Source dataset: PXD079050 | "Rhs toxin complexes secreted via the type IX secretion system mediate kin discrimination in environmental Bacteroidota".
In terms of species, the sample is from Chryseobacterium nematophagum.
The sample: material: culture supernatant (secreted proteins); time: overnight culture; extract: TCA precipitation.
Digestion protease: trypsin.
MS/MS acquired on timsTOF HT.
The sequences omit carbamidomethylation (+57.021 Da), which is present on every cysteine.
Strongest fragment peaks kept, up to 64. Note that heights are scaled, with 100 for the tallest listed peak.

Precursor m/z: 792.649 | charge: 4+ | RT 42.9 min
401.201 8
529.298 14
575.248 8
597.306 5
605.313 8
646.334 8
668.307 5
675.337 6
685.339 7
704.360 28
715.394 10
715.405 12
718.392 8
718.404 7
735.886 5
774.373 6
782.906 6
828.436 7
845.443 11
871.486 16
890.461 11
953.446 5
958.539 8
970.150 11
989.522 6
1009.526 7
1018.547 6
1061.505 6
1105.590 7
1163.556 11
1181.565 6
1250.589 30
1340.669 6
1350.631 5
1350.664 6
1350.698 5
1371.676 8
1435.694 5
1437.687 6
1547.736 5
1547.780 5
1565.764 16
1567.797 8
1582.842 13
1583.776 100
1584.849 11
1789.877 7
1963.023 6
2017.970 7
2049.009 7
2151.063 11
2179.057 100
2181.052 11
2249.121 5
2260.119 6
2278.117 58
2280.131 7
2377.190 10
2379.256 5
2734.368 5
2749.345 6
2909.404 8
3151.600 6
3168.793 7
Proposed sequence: FIGTHFKDDGSEISRVPYEVVSGANDTVK
Assignment confidence: 0.90
Alternatives: n/a
PTMs: none; Formula: C140H215N37O47; Theoretical neutral mass: 3166.5571 Da; Backbone bonds with an ion: 8 of 28; Neutral mass: 3166.567 Da
Assignments: y7 at 704.360 | y9 at 890.461 | y10 at 989.522 | y18 at 1963.023 | y25 at 2749.345 | b9 at 1061.505 | b16 at 1789.877 | b16+++ at 597.306 | b19 at 2179.057 | b20 at 2278.117 | b21 at 2377.190 | y8-NH3 at 774.373 | b6-H2O at 685.339 | b20-H2O at 2260.119 | a19 at 2151.063 | int. PYEVVS at 675.337